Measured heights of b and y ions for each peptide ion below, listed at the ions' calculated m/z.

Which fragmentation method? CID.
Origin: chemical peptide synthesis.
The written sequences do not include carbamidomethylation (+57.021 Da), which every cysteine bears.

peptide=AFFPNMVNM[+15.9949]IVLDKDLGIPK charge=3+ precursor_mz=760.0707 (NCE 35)
peak(219.11, 44) [b(2)]  peak(244.17, 30) [y(2)]  peak(264.18, 1) [y(5) 2+]  peak(357.25, 12) [y(3)]  peak(366.18, 185) [b(3)]  peak(385.74, 38) [y(7) 2+]  peak(414.27, 9) [y(4)]  peak(443.26, 24) [y(8) 2+]  peak(463.23, 38) [b(4)]  peak(499.80, 48) [y(9) 2+]
peak(527.36, 41) [y(5)]  peak(549.33, 30) [y(10) 2+]  peak(577.28, 20) [b(5)]  peak(605.87, 24) [y(11) 2+]  peak(642.38, 35) [y(6)]  peak(679.39, 39) [y(12) 2+]  peak(708.32, 62) [b(6)]  peak(736.41, 175) [y(13) 2+]  peak(770.48, 15) [y(7)]  peak(785.95, 187) [y(14) 2+]
peak(807.39, 47) [b(7)]  peak(818.91, 33) [b(14) 2+]  peak(851.47, 92) [y(15) 2+]  peak(876.43, 17) [b(15) 2+]  peak(885.50, 25) [y(8)]  peak(921.43, 182) [b(8)]  peak(932.97, 4) [b(16) 2+]  peak(961.48, 38) [b(17) 2+]  peak(1018.02, 51) [b(18) 2+]  peak(1030.55, 1000) [y(18) 2+]
peak(1066.55, 25) [b(19) 2+]  peak(1068.46, 10) [b(9)]  peak(1097.66, 19) [y(10)]  peak(1104.08, 16) [y(19) 2+]  peak(1181.55, 4) [b(10)]  peak(1210.74, 9) [y(11)]  peak(1280.62, 3) [b(11)]  peak(1393.70, 4) [b(12)]  peak(1471.82, 3) [y(13)]  peak(1508.73, 2) [b(13)]

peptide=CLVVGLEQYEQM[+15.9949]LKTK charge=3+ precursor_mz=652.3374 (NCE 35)
peak(245.17, 3) [y(4) 2+]  peak(248.16, 7) [y(2)]  peak(274.12, 79) [b(2)]  peak(373.19, 157) [b(3)]  peak(376.26, 7) [y(3)]  peak(382.72, 7) [y(6) 2+]  peak(472.26, 23) [b(4)]  peak(489.34, 7) [y(4)]  peak(528.77, 13) [y(8) 2+]  peak(529.28, 13) [b(5)]
peak(592.80, 16) [y(9) 2+]  peak(636.37, 13) [y(5)]  peak(642.36, 12) [b(6)]  peak(657.32, 4) [y(10) 2+]  peak(713.87, 28) [y(11) 2+]  peak(742.38, 408) [y(12) 2+]  peak(764.43, 8) [y(6)]  peak(771.41, 8) [b(7)]  peak(791.91, 670) [y(13) 2+]  peak(841.45, 1000) [y(14) 2+]
peak(854.43, 3) [b(14) 2+]  peak(893.48, 11) [y(7)]  peak(897.99, 44) [y(15) 2+]  peak(899.47, 10) [b(8)]  peak(1056.54, 8) [y(8)]  peak(1062.53, 3) [b(9)]  peak(1184.60, 4) [y(9)]  peak(1191.57, 1) [b(10)]  peak(1313.64, 1) [y(10)]  peak(1319.63, 1) [b(11)]
peak(1466.67, 1) [b(12)]  peak(1579.75, 3) [b(13)]

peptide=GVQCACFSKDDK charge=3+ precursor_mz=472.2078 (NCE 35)
peak(147.11, 6) [y(1)]  peak(157.10, 50) [b(2)]  peak(189.09, 2) [y(3) 2+]  peak(253.13, 1) [y(4) 2+]  peak(262.14, 42) [y(2)]  peak(285.16, 25) [b(3)]  peak(296.65, 2) [y(5) 2+]  peak(370.18, 12) [y(6) 2+]  peak(377.17, 2) [y(3)]  peak(445.19, 18) [b(4)]
peak(450.20, 48) [y(7) 2+]  peak(485.72, 41) [y(8) 2+]  peak(505.26, 2) [y(4)]  peak(516.22, 10) [b(5)]  peak(565.73, 185) [y(9) 2+]  peak(577.24, 56) [b(10) 2+]  peak(592.29, 5) [y(5)]  peak(629.76, 1000) [y(10) 2+]  peak(634.76, 9) [b(11) 2+]  peak(676.25, 4) [b(6)]
peak(679.30, 1) [y(11) 2+]  peak(739.36, 1) [y(6)]  peak(823.32, 3) [b(7)]  peak(899.39, 1) [y(7)]  peak(910.35, 1) [b(8)]  peak(970.43, 1) [y(8)]  peak(1153.48, 1) [b(10)]

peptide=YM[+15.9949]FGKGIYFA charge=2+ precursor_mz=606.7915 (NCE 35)
peak(237.12, 342) [y(2)]  peak(311.11, 532) [b(2)]  peak(378.21, 1) [y(7) 2+]  peak(400.19, 182) [y(3)]  peak(407.20, 3) [b(7) 2+]  peak(458.17, 145) [b(3)]  peak(488.73, 161) [b(8) 2+]  peak(513.27, 7) [y(4)]  peak(515.20, 32) [b(4)]  peak(525.26, 77) [y(9) 2+]
peak(562.27, 1000) [b(9) 2+]  peak(570.29, 20) [y(5)]  peak(643.29, 142) [b(5)]  peak(698.39, 16) [y(6)]  peak(700.31, 13) [b(6)]  peak(755.41, 225) [y(7)]  peak(813.40, 544) [b(7)]  peak(902.48, 883) [y(8)]  peak(976.46, 836) [b(8)]  peak(1049.51, 22) [y(9)]
peak(1123.53, 22) [b(9)]

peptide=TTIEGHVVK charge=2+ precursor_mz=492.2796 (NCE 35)
peak(147.11, 43) [y(1)]  peak(203.10, 257) [b(2)]  peak(246.18, 85) [y(2)]  peak(270.17, 34) [y(5) 2+]  peak(316.19, 24) [b(3)]  peak(320.16, 1) [b(6) 2+]  peak(334.69, 6) [y(6) 2+]  peak(345.25, 60) [y(3)]  peak(369.69, 5) [b(7) 2+]  peak(391.23, 798) [y(7) 2+]
peak(419.23, 9) [b(8) 2+]  peak(441.76, 251) [y(8) 2+]  peak(445.23, 93) [b(4)]  peak(482.31, 46) [y(4)]  peak(502.25, 4) [b(5)]  peak(539.33, 514) [y(5)]  peak(639.31, 45) [b(6)]  peak(668.37, 775) [y(6)]  peak(738.38, 127) [b(7)]  peak(781.46, 1000) [y(7)]
peak(837.45, 208) [b(8)]  peak(882.50, 24) [y(8)]

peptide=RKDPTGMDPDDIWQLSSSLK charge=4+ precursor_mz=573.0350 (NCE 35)
peak(174.12, 1) [y(3) 2+]  peak(200.12, 2) [b(5) 3+]  peak(219.12, 2) [b(6) 3+]  peak(249.15, 2) [b(4) 2+]  peak(260.20, 13) [y(2)]  peak(261.15, 4) [y(5) 2+]  peak(285.20, 6) [b(2)]  peak(301.14, 9) [b(8) 3+]  peak(317.69, 27) [y(6) 2+]  peak(328.18, 7) [b(6) 2+]
peak(333.50, 3) [b(9) 3+]  peak(347.23, 44) [y(3)]  peak(381.72, 52) [y(7) 2+]  peak(400.23, 7) [b(3)]  peak(410.18, 19) [b(11) 3+]  peak(434.26, 84) [y(4)]  peak(447.87, 33) [b(12) 3+]  peak(451.21, 28) [b(8) 2+]  peak(474.76, 156) [y(8) 2+]  peak(497.28, 14) [b(4)]
peak(499.74, 19) [b(9) 2+]  peak(509.90, 398) [b(13) 3+]  peak(521.29, 308) [y(5)]  peak(531.30, 25) [y(9) 2+]  peak(552.59, 106) [b(14) 3+]  peak(557.25, 52) [b(10) 2+]  peak(590.28, 189) [b(15) 3+]  peak(598.33, 3) [b(5)]  peak(614.77, 151) [b(11) 2+]  peak(619.29, 151) [b(16) 3+]
peak(634.38, 230) [y(6)]  peak(646.33, 15) [y(11) 2+]  peak(648.30, 18) [b(17) 3+]  peak(655.35, 5) [b(6)]  peak(671.31, 1000) [b(12) 2+]  peak(677.31, 6) [b(18) 3+]  peak(715.01, 38) [b(19) 3+]  peak(752.37, 13) [y(13) 2+]  peak(762.44, 159) [y(7)]  peak(764.35, 179) [b(13) 2+]
peak(786.39, 85) [b(7)]  peak(828.38, 289) [b(14) 2+]  peak(846.40, 9) [y(15) 2+]  peak(884.92, 16) [b(15) 2+]  peak(901.42, 10) [b(8)]  peak(928.44, 2) [b(16) 2+]  peak(945.45, 3) [y(17) 2+]  peak(948.51, 63) [y(8)]  peak(971.95, 5) [b(17) 2+]  peak(998.47, 4) [b(9)]
peak(1015.47, 12) [b(18) 2+]  peak(1113.50, 1) [b(10)]  peak(1228.53, 1) [b(11)]

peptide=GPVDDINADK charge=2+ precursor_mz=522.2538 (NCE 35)
peak(147.11, 1) [y(1)]  peak(155.08, 70) [b(2)]  peak(254.15, 156) [b(3)]  peak(262.14, 55) [y(2)]  peak(280.66, 1) [y(5) 2+]  peak(333.18, 73) [y(3)]  peak(338.17, 1) [y(6) 2+]  peak(369.18, 140) [b(4)]  peak(395.68, 2) [y(7) 2+]  peak(445.22, 77) [y(8) 2+]
peak(447.22, 168) [y(4)]  peak(484.20, 88) [b(5)]  peak(493.74, 272) [y(9) 2+]  peak(560.30, 142) [y(5)]  peak(597.29, 66) [b(6)]  peak(675.33, 265) [y(6)]  peak(711.33, 24) [b(7)]  peak(782.37, 24) [b(8)]  peak(790.36, 1000) [y(7)]  peak(889.43, 342) [y(8)]
peak(897.39, 56) [b(9)]  peak(986.48, 1) [y(9)]